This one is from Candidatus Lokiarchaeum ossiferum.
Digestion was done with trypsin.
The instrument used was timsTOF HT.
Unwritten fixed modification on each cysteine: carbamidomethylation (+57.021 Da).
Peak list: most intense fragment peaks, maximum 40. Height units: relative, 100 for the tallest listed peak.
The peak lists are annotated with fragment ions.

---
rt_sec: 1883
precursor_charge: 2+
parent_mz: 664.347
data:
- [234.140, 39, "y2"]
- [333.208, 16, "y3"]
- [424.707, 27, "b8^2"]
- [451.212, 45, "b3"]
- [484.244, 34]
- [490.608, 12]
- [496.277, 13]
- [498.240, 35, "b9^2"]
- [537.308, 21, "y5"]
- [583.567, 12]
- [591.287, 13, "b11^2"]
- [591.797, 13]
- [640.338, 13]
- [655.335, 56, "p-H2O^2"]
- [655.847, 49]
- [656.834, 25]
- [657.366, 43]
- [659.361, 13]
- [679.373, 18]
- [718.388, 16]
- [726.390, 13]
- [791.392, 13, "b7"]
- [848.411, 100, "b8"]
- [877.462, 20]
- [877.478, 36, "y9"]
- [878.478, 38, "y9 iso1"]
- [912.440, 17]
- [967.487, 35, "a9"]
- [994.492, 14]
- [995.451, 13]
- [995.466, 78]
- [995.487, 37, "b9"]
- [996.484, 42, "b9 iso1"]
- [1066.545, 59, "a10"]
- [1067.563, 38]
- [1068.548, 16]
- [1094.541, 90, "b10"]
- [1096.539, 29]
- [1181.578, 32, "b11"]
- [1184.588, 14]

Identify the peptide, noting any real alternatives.
MYRPGSVGFVSK
Estimated confidence: high
Also possible: none found